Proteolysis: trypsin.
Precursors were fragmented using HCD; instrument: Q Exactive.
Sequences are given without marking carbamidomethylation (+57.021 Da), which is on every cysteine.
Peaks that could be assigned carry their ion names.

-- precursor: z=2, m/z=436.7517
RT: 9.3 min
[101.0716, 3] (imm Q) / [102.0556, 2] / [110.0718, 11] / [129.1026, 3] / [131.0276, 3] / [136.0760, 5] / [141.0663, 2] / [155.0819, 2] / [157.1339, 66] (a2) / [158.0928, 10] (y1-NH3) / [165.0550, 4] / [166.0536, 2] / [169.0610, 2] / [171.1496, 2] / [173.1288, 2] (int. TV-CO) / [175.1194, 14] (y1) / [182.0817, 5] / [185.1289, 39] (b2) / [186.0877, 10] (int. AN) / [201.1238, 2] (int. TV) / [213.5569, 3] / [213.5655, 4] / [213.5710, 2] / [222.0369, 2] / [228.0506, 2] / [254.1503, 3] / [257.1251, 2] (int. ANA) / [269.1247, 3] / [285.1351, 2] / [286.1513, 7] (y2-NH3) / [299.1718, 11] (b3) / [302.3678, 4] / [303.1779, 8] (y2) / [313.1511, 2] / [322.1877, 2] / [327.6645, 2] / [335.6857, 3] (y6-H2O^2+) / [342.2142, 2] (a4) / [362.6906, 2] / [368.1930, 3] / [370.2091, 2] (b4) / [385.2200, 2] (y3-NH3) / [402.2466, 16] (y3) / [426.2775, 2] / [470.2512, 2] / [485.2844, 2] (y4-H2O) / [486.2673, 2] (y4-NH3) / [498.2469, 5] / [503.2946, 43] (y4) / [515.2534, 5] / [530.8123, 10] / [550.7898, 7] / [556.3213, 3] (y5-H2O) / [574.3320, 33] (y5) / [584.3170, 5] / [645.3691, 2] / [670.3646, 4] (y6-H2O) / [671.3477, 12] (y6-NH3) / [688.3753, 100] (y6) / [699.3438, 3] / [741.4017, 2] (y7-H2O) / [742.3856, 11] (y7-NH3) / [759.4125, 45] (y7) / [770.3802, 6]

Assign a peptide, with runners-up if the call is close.
* LANATVQR (0.99)